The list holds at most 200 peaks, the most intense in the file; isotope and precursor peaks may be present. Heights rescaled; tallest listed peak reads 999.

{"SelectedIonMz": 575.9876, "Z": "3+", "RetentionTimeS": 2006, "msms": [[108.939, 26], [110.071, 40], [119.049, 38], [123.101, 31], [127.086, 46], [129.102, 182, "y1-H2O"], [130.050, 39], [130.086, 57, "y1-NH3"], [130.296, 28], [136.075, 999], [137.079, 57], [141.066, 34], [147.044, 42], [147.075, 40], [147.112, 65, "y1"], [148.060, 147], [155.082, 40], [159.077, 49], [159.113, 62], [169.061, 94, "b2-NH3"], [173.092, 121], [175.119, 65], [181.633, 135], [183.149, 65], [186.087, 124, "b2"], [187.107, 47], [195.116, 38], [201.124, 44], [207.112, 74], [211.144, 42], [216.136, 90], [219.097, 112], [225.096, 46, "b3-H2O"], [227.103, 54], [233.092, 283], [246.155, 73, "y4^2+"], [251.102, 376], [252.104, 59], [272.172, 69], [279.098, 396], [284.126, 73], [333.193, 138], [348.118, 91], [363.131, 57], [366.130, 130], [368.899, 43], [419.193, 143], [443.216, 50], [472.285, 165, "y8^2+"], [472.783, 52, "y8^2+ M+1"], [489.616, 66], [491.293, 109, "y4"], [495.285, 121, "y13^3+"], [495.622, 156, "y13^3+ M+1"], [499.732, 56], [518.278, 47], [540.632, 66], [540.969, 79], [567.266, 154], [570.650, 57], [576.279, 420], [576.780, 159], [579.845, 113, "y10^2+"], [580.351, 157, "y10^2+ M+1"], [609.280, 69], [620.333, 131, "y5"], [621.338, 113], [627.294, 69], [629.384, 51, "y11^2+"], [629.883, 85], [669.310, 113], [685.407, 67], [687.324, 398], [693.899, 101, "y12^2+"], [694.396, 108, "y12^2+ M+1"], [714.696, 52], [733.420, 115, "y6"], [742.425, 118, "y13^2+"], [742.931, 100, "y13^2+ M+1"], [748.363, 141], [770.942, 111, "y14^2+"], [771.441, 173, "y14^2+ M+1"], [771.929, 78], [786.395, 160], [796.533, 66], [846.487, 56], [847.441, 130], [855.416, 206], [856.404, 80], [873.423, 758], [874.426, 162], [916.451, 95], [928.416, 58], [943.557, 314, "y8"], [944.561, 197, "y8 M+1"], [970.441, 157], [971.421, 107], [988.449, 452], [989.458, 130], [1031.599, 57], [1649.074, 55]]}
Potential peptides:
1. ANGPEVSKPLLETSRK 0.99
PTMs: none; Molecular formula: C74H128N22O25; Share of listed intensity explained: 24%; Bond coverage: 10 of 15; Observed mass: 1724.941 Da; Termini: one end was not made by the enzyme

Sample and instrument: The sample was sourced from Arabidopsis thaliana. Sample details: genotype: DCS1 overexpression (YFP tag); treatment: immunoprecipitation bait DCS1 (YFP tag). The protein sample was treated with trypsin for digestion. Instrument: Orbitrap Fusion; fragmentation: HCD.